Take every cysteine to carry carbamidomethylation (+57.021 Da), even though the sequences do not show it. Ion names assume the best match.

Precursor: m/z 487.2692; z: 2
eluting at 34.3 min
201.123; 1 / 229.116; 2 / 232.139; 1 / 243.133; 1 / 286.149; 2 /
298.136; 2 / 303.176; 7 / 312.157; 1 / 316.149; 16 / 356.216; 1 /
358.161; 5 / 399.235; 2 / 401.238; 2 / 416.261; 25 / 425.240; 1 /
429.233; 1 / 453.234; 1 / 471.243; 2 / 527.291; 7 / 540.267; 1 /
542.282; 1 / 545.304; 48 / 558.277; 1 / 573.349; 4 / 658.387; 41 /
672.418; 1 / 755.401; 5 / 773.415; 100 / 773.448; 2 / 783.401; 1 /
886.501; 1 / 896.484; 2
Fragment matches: y(2) 232.139 | y(3) 303.176 | y(4) 416.261 | y(5) 545.304 | y(6) 658.387 | y(7) 773.415 | y(8) 886.501 | b(2) 201.123 | b(3) 316.149 | b(4) 429.233 | b(5) 558.277 | y(3)-NH3 286.149 | y(4)-NH3 399.235 | y(5)-H2O 527.291 | y(7)-H2O 755.401 | b(3)-H2O 298.136 | b(5)-H2O 540.267 | a(4) 401.238 | LD internal 229.116 | LE internal 243.133 | LEL internal 356.216 | DLE internal 358.161 | LDLE internal 471.243
Possible sequences:
1. SLDLELAGR (0.99)
Modifications: none
Molecular formula: C41H72N12O15
Share of listed intensity explained: 95%
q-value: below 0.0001
Neutral mass: 972.524 Da
Order not shown by the fragments: G8-R9

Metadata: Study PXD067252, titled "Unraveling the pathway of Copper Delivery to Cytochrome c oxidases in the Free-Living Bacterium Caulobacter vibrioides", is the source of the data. The sample was obtained from Caulobacter vibrioides NA1000. Digestion was done with trypsin. MS instrument: timsTOF Pro.